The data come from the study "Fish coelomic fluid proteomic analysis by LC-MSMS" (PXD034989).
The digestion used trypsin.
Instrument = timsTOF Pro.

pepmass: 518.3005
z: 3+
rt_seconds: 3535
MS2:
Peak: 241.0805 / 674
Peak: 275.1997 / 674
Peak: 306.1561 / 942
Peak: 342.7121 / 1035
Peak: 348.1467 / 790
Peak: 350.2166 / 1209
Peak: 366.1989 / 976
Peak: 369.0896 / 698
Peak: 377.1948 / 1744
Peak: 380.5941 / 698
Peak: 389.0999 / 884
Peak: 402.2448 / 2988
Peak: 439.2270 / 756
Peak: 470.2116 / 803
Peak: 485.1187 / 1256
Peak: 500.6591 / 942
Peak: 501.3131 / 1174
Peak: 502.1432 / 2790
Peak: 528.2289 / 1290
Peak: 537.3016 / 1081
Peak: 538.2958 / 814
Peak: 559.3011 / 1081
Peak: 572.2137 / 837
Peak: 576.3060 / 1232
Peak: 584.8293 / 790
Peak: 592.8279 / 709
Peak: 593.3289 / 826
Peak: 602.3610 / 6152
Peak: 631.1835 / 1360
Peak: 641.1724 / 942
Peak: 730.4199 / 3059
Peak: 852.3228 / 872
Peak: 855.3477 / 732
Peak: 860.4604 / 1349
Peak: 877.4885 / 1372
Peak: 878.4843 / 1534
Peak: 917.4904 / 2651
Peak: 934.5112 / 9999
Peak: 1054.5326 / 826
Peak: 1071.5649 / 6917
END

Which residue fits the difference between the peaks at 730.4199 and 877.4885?
The step is 147.0686; phenylalanine (F) has residue mass 147.0684 and matches it.

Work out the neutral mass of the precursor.
Neutral mass: 1551.880 Da; formula: (m/z − 1.00728) × 3.

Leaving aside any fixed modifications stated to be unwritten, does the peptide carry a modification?
No, there is none to report.

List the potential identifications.
GVIVLHGFQTVQVR (0.99)

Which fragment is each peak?
internal-VLH = 350.2166; y3+ = 402.2448; internal-HGFQ = 470.2116; y4+ = 501.3131; y10++ = 592.8279; y10++ M+1 = 593.3289; y5+ = 602.3610; y6+ = 730.4199; y7-NH3+ = 860.4604; y7+ = 877.4885; y7+ M+1 = 878.4843; y8-NH3+ = 917.4904; y8+ = 934.5112; y9-NH3+ = 1054.5326; y9+ = 1071.5649

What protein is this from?
Alpha-2-macroglobulin-like protein 1 (LOC113048797, A0A6P6K2M8, Carassius auratus), residues 502 to 515 (shared; other genes: 4).

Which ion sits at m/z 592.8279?
The m/z 592.8279 peak is y10++, meaning the last 10 residues (LHGFQTVQVR), charge 2+.